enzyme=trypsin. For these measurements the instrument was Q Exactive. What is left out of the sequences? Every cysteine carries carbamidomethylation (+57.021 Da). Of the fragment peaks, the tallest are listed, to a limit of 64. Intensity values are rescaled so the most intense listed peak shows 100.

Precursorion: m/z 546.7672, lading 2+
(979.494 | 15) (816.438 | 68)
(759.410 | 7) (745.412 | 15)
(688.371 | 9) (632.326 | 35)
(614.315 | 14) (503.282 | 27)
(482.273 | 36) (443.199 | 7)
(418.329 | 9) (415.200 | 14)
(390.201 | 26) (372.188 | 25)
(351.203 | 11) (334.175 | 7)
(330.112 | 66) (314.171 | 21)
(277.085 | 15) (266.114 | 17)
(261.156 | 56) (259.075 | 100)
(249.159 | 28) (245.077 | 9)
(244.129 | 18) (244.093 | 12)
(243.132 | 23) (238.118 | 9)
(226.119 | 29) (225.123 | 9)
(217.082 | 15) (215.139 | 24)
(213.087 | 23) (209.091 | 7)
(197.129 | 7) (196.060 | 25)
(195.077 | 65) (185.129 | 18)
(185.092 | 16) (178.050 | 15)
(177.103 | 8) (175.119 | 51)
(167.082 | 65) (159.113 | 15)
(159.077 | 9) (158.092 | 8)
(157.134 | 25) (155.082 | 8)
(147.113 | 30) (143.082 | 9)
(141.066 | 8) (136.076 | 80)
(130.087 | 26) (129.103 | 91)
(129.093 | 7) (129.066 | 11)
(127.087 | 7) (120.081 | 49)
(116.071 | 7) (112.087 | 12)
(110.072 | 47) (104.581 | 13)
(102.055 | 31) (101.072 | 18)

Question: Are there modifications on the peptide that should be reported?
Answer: Yes - oxidation on M2.

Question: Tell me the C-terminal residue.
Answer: Lysine (K).

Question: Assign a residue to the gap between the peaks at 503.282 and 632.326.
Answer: Subtraction gives 129.044, which matches the residue mass of glutamate (E) (129.043).

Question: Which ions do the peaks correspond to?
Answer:
- 147.113: y1
- 261.156: y2
- 390.201: y3
- 503.282: y4
- 632.326: y5
- 745.412: y6
- 277.085: b2
- 129.103: y1-H2O
- 130.087: y1-NH3
- 244.129: y2-NH3
- 372.188: y3-H2O
- 614.315: y5-H2O
- 213.087: b2-CH4SO
- 259.075: b2-H2O
- 330.112: b3-H2O
- 443.199: b4-H2O
- 102.055: a1
- 314.171: internal-AIE

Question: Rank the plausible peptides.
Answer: EM(ox)AIEIENK, 0.99

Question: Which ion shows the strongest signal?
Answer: For m/z 259.075, the assignment is b2-H2O: the first 2 residues (EM), charge 1+ after loss of water.